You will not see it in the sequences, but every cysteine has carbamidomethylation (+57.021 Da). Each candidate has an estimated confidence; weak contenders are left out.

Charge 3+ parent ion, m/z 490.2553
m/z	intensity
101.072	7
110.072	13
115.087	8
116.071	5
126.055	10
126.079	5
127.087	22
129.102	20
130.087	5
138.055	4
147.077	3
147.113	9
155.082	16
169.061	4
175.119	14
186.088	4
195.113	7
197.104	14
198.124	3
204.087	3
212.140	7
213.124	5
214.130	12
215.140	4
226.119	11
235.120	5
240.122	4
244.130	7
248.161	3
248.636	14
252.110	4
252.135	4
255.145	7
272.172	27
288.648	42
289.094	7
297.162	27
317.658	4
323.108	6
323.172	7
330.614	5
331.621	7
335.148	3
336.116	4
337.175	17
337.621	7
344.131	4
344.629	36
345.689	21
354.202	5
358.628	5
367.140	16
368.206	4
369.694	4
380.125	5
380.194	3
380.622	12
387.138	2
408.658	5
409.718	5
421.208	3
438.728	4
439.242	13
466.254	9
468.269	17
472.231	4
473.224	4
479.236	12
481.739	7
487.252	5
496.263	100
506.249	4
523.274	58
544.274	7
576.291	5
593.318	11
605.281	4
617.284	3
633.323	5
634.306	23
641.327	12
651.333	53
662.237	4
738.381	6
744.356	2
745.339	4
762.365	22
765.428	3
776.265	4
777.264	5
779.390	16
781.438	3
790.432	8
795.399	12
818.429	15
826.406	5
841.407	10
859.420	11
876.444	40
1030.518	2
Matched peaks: y1 +R 175.119; y2 +P 272.172; y4 +GH 466.254; y5 +G 523.274; y6 +Q 651.333; y7 +Q 779.390; y8 +P 876.444; y8++ 438.728; y9++ +P 487.252; y10 +G 1030.518; b2 +GR 214.130; b4 +PQ 439.242; b5 +G 496.263; b5++ 248.636; b6 +P 593.318; b6++ 297.162; b7++ +P 345.689; b8 +Q 818.429; b8++ 409.718; y2-NH3 255.145; y5-NH3 506.249; y6-NH3 634.306; y6-NH3++ 317.658; y7-NH3 762.365; y8-NH3 859.420; b2-NH3 197.104; b5-NH3 479.236; b5-NH3++ 240.122; b6-NH3 576.291; b6-NH3++ 288.648; b7-NH3++ 337.175; a5 468.269; a8 790.432; GP-CO internal 127.087; GP internal 155.082; QG internal 186.088; PP internal 195.113; PQ-CO internal 198.124; PQ internal 226.119; HP internal 235.120; GGH internal 252.110; GPP internal 252.135; PPQ internal 323.172; PQGP internal 380.194; PQQGGH internal 605.281; Imm-Q 101.072; Imm-H 110.072
Rank 1: GRPQGPPQQGGHPR, very strong, 99%
Molecular formula: C61H97N25O18
Monoisotopic mass: 1467.7443 Da
Mass error: -0.2 ppm
Explained intensity: 69%
From protein: Salivary acidic proline-rich phosphoprotein 1/2 (PRH1, P02810)
Position in protein: 106-119
Taxon: Homo sapiens
Order not fixed by the main ion series: G1-R2, P3-Q4, G11-H12

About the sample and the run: The sample originates from Homo sapiens. Sample details: material: stimulated saliva; extract: LysC and trypsin digest; method: nano-LC C18 reversed phase, Q Exactive HF, top12 DDA HCD. Note that fragmentation was by HCD.